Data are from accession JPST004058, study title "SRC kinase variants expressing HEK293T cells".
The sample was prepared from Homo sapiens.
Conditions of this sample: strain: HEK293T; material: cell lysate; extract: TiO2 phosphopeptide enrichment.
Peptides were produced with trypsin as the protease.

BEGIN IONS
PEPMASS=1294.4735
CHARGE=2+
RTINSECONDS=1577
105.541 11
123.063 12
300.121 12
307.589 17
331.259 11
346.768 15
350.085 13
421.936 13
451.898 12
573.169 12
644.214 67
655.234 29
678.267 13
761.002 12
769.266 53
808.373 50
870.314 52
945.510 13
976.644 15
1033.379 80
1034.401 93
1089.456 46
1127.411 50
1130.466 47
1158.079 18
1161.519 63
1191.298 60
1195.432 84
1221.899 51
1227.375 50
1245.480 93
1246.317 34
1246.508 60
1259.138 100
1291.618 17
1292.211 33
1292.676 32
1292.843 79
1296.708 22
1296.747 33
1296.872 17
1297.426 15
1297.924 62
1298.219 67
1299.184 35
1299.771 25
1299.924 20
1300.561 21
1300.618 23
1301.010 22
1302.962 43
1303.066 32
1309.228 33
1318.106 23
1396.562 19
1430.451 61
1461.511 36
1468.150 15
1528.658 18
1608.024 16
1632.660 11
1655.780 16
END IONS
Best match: AQC[Carbamidomethyl]YMDTEQY[Phospho]EEAVRDY[Phospho]EK, probability 90%
Modifications: carbamidomethylation on C3, phosphorylation on Y10 and phosphorylation on Y17
Mass error: +0.1 ppm
Explained intensity: 19%
Bonds covered: 5 of 18
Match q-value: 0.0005
Protein match: DnaJ homolog subfamily C member 7 (DNAJC7, Q99615)
Protein positions: 335-353
Protein's organism: Homo sapiens
Observed mass: 2586.932 Da
Peak annotations:
precursor-H3PO4++	1245.480
y15++	1033.379
b6+	769.266
b7+	870.314
b9+	1127.411
y8+	1089.456
y10+	1461.511